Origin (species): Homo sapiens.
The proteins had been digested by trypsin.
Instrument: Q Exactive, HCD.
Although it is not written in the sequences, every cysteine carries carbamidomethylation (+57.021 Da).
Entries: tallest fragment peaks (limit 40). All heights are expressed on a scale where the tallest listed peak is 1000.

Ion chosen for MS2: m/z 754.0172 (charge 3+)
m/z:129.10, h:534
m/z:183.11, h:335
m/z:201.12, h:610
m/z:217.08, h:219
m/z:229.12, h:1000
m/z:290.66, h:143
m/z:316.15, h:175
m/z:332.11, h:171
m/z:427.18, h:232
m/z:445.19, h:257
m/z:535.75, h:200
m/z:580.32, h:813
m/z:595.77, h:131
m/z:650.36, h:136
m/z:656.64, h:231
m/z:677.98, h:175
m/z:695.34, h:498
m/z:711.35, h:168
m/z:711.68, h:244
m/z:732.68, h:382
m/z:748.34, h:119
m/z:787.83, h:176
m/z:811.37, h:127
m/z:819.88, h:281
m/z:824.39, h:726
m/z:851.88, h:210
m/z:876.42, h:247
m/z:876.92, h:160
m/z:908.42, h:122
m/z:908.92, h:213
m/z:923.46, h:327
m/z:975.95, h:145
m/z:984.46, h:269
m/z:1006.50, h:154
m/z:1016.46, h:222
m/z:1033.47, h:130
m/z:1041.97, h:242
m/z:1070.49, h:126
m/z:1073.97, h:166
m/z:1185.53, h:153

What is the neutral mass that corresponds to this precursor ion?
2259.030 Da, where the mass equals 3 times (m/z − 1.00728).

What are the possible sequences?
LDSELKNM(ox)QDM(ox)VEDYRNK, probability 0.99

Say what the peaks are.
129.10: y1-H2O, 201.12: a2, 217.08: internal SE, 229.12: b2, 290.66: y4++, 316.15: b3, 332.11: internal DSE, 427.18: b4-H2O, 445.19: b4, 535.75: y8++, 580.32: y4, 595.77: b10++, 695.34: y5, 732.68: precursor-CH4SO+++, 748.34: precursor-NH3+++, 787.83: y12++, 819.88: y13-CH4SO++, 824.39: y6, 851.88: y13++, 876.42: y14-CH4SO++, 908.42: y14++, 908.92: y14++ 13C, 923.46: y7, 984.46: y16-CH4SO++, 1016.46: y16++, 1041.97: y17-CH4SO++, 1070.49: y8, 1073.97: y17++, 1185.53: y9

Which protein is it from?
Keratin, type II cytoskeletal 1 (KRT1, P04264), residues 252 to 269.